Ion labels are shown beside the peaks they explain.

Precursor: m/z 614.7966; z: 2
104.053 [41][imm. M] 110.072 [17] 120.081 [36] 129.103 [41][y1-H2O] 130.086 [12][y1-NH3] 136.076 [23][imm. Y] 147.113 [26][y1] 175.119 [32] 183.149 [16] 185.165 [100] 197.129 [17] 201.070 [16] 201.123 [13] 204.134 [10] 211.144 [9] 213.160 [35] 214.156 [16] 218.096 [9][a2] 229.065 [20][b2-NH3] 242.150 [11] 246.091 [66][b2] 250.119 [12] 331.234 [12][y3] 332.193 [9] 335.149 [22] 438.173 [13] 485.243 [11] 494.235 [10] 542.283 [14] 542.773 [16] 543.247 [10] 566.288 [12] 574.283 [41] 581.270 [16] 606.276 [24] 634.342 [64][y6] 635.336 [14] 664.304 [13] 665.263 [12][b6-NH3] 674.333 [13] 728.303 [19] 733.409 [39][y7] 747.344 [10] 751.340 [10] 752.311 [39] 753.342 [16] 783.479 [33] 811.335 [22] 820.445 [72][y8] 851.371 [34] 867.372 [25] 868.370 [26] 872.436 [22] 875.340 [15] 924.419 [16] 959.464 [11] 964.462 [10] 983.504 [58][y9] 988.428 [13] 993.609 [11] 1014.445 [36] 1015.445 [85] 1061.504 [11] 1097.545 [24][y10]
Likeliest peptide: MNYSVSTDALK (confidence 99%)
Chemical formula: C52H85N13O19S | Monoisotopic mass: 1227.5805 Da | Mass error: -1.5 ppm | Cleavages seen: 7 of 10 | From protein: Oxidoreductase, short-chain dehydrogenase/reductase family (VC_1059, Q9KT46) | Residues: 1-11 | Measured neutral mass: 1227.579 Da | Order not shown by the fragments: S6-D8, A9-L10
Probable second peptide in the scan: QLLM[Oxidation]M[Oxidation]SGFDR (2+), giving y1 175.119, b2 242.150, y4 494.235, y5 581.270, y6 728.303, y7 875.340, y8 988.428

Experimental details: Derived from Vibrio cholerae O1 biovar El Tor str. N16961. Recorded for this sample: strain: N16961; material: membrane fraction; fraction: gel band 10. The digest was prepared with trypsin. Source instrument: Orbitrap Fusion Lumos.